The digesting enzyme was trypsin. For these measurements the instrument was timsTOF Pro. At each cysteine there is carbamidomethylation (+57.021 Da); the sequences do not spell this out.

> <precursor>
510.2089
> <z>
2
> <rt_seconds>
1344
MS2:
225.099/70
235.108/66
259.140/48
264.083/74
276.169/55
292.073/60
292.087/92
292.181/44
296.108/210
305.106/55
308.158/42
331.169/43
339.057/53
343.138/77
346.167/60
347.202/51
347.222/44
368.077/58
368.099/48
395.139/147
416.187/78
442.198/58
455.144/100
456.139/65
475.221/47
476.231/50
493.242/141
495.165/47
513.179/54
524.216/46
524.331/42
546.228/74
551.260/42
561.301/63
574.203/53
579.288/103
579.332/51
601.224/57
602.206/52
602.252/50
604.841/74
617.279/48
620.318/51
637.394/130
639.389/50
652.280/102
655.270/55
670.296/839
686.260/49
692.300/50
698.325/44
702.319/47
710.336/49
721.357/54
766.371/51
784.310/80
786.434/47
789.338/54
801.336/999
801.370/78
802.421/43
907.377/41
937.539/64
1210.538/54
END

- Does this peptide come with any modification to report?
  Nope.

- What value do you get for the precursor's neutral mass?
  M = (m/z − 1.00728) × 2 = 1018.403 Da.

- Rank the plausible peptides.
  SMMCYATR
Chance of being right: 0.90

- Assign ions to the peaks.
  276.169	y2
347.202	y3
670.296	y5
801.336	y6
259.140	y2-NH3
493.242	y4-NH3
652.280	y5-H2O
784.310	y6-NH3
395.139	internal-CYA
455.144	internal-MCY

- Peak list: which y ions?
  y2, y3, y5 and y6.

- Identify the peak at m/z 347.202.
  Assignment for m/z 347.202: y3, i.e. the last 3 residues (ATR), charge 1+.

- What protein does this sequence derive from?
  Vitellogenin-2-like (LOC116055329, A0A8D0ADA5, Sander lucioperca), residues 1340 to 1347 (other genes whose proteins hold it: 5).

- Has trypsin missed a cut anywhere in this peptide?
  There are none.